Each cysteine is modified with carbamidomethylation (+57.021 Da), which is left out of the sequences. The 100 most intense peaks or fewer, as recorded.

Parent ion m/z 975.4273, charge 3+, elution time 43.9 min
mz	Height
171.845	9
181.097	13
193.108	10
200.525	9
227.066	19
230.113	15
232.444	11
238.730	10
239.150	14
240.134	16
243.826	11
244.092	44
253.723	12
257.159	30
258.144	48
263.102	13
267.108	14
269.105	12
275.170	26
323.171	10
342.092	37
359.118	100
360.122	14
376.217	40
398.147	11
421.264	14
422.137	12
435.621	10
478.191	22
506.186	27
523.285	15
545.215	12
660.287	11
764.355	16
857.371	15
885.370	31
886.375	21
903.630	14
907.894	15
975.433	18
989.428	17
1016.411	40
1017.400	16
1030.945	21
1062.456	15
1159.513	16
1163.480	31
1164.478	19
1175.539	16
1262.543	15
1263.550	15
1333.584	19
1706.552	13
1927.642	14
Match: DQDFLEHMFVATNHQYM[Oxidation]MFFTQK
Confidence in the match: more likely than not
Runners-up: DQDFLEHMFVATNHQYMM[Oxidation]FFTQK (less likely)
Localization is not certain.
Protein: DNA gyrase subunit A (gyrA, A5FGR8) | Residues: 537-559 | Protein's organism: Flavobacterium johnsoniae
Peak annotations, assuming the first:
m/z 359.118: b3
m/z 258.144: y2-17
m/z 244.092: b2
m/z 376.217: y3
m/z 1016.411: b8
m/z 342.092: b3-17
m/z 1163.480: b9
m/z 885.370: b7
m/z 257.159: y2-18
m/z 506.186: b4
m/z 275.170: y2
m/z 478.191: a4
m/z 886.375: b7 13C
m/z 1333.584: b11
m/z 1164.478: b9 13C
m/z 227.066: b2-17
m/z 975.433: p^3
m/z 523.285: y4
m/z 1262.543: b10
m/z 857.371: a7
m/z 1062.456: b17^2
m/z 1263.550: b10 13C
m/z 230.113: int(TQ)
m/z 360.122: b3 13C
m/z 267.108: int(EH)
m/z 263.102: int(DF)
m/z 269.105: int(HM)
m/z 545.215: int(EHMF)
m/z 398.147: int(EHM)

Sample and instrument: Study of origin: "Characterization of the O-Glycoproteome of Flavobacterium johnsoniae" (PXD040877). Derived from Flavobacterium johnsoniae UW101. Experimental condition: strain: UW101; material: soluble fraction; extract: SDS-PAGE gel bands, trypsin digest. The peptides come from proteins digested with trypsin. These spectra were measured on Orbitrap Fusion Lumos.